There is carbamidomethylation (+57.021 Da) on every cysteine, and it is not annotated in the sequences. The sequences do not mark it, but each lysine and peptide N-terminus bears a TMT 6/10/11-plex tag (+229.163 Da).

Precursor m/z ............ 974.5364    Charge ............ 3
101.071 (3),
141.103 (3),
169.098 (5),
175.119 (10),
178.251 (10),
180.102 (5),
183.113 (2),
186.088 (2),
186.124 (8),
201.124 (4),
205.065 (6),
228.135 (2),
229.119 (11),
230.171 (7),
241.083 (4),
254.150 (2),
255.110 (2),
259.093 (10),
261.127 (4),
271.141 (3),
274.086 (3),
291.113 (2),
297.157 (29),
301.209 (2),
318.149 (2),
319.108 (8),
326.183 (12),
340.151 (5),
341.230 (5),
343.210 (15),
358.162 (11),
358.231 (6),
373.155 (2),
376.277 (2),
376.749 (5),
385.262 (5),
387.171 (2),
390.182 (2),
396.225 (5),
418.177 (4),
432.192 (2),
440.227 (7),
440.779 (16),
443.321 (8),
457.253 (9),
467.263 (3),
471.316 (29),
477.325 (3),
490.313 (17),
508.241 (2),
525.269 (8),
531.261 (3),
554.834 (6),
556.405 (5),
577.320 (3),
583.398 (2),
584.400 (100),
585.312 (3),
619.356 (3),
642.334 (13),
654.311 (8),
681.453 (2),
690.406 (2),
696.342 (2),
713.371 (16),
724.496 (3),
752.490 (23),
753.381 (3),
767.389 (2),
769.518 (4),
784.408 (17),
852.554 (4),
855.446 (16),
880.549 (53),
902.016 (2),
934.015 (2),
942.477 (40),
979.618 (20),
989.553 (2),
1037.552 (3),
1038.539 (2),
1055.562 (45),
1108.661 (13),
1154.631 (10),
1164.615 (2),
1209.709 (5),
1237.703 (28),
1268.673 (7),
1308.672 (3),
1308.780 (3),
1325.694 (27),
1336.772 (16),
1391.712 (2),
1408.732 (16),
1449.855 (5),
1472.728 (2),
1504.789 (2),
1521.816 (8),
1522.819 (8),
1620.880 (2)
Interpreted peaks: 175.119 -> y1 +R, 343.210 -> y3 +PA, 457.253 -> y4 +N, 585.312 -> y5 +Q, 642.334 -> y6 +G, 713.371 -> y7 +A, 784.408 -> y8 +A, 855.446 -> y9 +A, 942.477 -> y10 +S, 1055.562 -> y11 +L, 1154.631 -> y12 +V, 1268.673 -> y13 +N, 1325.694 -> y14 +G, 1472.728 -> y15 +M(ox), 301.209 -> b1 +A, 358.231 -> b2 +G, 471.316 -> b3 +I, 584.400 -> b4 +L, 681.453 -> b5 +P, 752.490 -> b6 +A, 880.549 -> b7 +Q, 979.618 -> b8 +V, 1108.661 -> b9 +E, 1237.703 -> b10 +E, 1336.772 -> b11 +V, 1449.855 -> b12 +I, 326.183 -> y3-17, 440.227 -> y4-17, 696.342 -> y7-17, 1037.552 -> y11-18, 1038.539 -> y11-17, 1308.672 -> y14-17, 1408.732 -> y15-64, 1521.816 -> y16-64, 1620.880 -> y17-64, 443.321 -> a3, 556.405 -> a4, 724.496 -> a6, 852.554 -> a7, 1209.709 -> a10, 1308.780 -> a11, 141.103 -> int PA-28, 169.098 -> int PA, 183.113 -> int LS-18, 186.088 -> int GQ, 201.124 -> int LS, 205.065 -> int M(ox)G, 228.135 -> int QV, 229.119 -> int VE, 241.083 -> int EE-18, 259.093 -> int EE, 261.127 -> int IM(ox), 271.141 -> int GNV, 297.157 -> int PAQ, 318.149 -> int IM(ox)G, 319.108 -> int M(ox)GN, 340.151 -> int VEE-18, 358.162 -> int VEE, 396.225 -> int PAQV, 418.177 -> int M(ox)GNV, 432.192 -> int IM(ox)GN, 525.269 -> int PAQVE, 654.311 -> int PAQVEE, 101.071 -> immonium Q, 230.171 -> cleaved tag, 1522.819 -> y16-64 isotope
Candidate: AGILPAQVEEVIM(ox)GNVLSAAAGQNPAR - 0.99
Elemental formula: C123[13C]4H214N35[15N]O40S
Theoretical neutral mass: 2920.5643 Da
Bonds covered: 25 of 26
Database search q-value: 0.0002
Protein's organism: Desulfitobacterium hafniense

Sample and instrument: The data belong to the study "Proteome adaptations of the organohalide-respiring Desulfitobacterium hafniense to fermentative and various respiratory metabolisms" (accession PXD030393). Biological source: Desulfitobacterium hafniense DCB-2. Sample conditions: strain: DCB-2; material: cells; extract: OFF-Gel peptide fraction; fraction: 02. Digested with trypsin. Fragment spectra were generated by HCD and measured on Orbitrap Fusion Lumos.